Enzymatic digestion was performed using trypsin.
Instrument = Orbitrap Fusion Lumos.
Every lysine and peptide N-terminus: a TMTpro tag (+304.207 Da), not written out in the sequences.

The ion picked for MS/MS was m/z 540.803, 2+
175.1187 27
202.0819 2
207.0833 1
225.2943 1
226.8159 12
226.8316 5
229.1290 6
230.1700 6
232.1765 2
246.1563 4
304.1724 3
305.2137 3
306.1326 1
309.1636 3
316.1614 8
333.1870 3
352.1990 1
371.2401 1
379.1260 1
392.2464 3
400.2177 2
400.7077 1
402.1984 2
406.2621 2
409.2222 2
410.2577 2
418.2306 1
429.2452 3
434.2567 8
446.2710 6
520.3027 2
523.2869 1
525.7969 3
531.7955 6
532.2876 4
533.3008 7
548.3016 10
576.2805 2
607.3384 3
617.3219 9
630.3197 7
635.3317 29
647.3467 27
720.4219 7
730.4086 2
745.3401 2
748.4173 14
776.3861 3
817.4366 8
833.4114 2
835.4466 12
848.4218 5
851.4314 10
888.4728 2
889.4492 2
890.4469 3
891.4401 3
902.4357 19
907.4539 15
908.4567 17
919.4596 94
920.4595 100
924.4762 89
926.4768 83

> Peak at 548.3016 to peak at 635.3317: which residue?
Observed difference: 87.0301. Matching residue: serine (S). Residue mass: 87.0320.

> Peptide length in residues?
The peptide is 7 residues long.

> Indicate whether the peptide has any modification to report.
No modification to report.

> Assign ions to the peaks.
{"175.1187": "y1", "246.1563": "y2", "333.1870": "y3", "446.2710": "y4", "533.3008": "y5", "647.3467": "y6", "434.2567": "b1", "548.3016": "b2", "635.3317": "b3", "748.4173": "b4", "835.4466": "b5", "229.1290": "y2-NH3", "316.1614": "y3-NH3", "429.2452": "y4-NH3", "630.3197": "y6-NH3", "617.3219": "b3-H2O", "730.4086": "b4-H2O", "817.4366": "b5-H2O", "888.4728": "b6-H2O", "889.4492": "b6-NH3", "406.2621": "a1", "520.3027": "a2", "607.3384": "a3", "720.4219": "a4", "531.7955": "parent-H2O++", "532.2876": "parent-NH3++", "402.1984": "NSLS internal", "305.2137": "tag ion"}

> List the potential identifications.
ENSLSAR, probability 99%

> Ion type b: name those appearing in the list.
b1, b2, b3, b4 and b5.

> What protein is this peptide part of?
histidine kinase (cheA, Q6MHS1), residues 590 to 596.

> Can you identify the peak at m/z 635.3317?
m/z 635.3317 is identified as b3, representing the first 3 residues (ENS), charge 1+.

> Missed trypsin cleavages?
No, none.